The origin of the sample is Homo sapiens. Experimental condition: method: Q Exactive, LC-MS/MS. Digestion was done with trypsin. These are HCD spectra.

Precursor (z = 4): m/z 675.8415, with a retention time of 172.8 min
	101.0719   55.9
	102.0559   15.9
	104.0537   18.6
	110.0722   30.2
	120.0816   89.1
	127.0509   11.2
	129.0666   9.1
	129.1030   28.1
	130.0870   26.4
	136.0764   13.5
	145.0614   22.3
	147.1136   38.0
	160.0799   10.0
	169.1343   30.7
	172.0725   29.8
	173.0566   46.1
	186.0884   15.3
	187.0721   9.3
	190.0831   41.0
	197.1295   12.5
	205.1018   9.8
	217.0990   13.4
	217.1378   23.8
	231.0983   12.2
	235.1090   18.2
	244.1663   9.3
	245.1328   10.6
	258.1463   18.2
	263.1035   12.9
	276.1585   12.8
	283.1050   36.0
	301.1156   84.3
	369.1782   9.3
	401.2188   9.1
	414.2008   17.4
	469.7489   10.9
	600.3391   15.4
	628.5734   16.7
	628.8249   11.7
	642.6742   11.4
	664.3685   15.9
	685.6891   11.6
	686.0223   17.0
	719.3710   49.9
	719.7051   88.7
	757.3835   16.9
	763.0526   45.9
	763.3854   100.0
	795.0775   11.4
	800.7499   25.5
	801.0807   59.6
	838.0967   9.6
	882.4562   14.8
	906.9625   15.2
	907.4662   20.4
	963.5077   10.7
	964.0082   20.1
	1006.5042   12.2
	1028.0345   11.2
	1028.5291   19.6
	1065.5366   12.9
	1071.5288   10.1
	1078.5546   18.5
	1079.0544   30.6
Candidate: DGQLMTELFNRLESQHHFQIEK
Confidence in the match: confident
Next best: none
Formula: C118H182N34O37S; Precursor error: +9.0 ppm; Intensity explained: 76%; From protein: Threonine synthase-like 1 (THNSL1, Q8IYQ7); Protein positions: 583-604; Protein's organism: Homo sapiens
Identified fragments:
| m/z | ion |
|---|---|
| 147.1136 | y1 |
| 276.1585 | y2 |
| 664.3685 | y5 |
| 401.2188 | y6++ |
| 469.7489 | y7++ |
| 906.9625 | y14++ |
| 963.5077 | y15++ |
| 642.6742 | y15+++ |
| 1028.0345 | y16++ |
| 685.6891 | y16+++ |
| 1078.5546 | y17++ |
| 719.3710 | y17+++ |
| 763.0526 | y18+++ |
| 800.7499 | y19+++ |
| 173.0566 | b2 |
| 301.1156 | b3 |
| 414.2008 | b4 |
| 129.1030 | y1-H2O |
| 130.0870 | y1-NH3 |
| 258.1463 | y2-H2O |
| 283.1050 | b3-H2O |
| 145.0614 | a2 |
| 186.0884 | GQ internal |
| 217.1378 | LM-CO internal |
| 231.0983 | TE internal |
| 245.1328 | LM internal |
| 101.0719 | imm. Q |
| 102.0559 | imm. E |
| 104.0537 | imm. M |
| 110.0722 | imm. H |
| 120.0816 | imm. F |
| 686.0223 | y16+++ isotope |
| 719.7051 | y17+++ isotope |
| 763.3854 | y18+++ isotope |
| 801.0807 | y19+++ isotope |
| 907.4662 | y14++ isotope |
| 964.0082 | y15++ isotope |
| 1028.5291 | y16++ isotope |
| 1079.0544 | y17++ isotope |